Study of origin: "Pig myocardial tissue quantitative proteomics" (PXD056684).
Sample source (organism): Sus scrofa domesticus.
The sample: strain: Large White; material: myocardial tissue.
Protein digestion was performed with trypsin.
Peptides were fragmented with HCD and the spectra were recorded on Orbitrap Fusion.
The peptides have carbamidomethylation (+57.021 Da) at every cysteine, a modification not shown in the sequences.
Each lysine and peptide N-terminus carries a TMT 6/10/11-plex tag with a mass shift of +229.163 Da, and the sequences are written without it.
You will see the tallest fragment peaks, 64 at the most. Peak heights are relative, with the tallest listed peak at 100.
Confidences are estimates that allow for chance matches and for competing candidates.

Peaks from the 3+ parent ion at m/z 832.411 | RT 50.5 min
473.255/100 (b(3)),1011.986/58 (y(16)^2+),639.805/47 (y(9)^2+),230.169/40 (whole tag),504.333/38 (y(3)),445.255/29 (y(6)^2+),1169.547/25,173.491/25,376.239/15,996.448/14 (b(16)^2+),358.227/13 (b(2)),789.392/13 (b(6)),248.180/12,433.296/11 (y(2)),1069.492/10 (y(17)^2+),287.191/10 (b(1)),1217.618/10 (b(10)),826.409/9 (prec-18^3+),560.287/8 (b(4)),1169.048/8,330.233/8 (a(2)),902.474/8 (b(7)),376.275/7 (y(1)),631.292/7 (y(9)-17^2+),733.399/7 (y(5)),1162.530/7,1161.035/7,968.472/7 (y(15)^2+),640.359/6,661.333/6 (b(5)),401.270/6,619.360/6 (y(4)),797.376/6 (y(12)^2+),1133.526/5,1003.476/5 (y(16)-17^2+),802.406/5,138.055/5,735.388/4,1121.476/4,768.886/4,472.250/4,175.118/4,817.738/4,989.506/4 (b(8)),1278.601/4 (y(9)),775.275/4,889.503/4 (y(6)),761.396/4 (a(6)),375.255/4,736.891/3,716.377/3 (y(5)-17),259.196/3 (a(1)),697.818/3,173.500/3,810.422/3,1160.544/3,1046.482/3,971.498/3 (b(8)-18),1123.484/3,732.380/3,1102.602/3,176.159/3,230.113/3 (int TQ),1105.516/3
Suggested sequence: GAN[+0.9840]STQLSIDNCDRNDAGK
Certainty: 99%
Share of listed intensity explained: 73%
Cleavages seen: 15 of 18
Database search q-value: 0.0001
Measured neutral mass: 2494.211 Da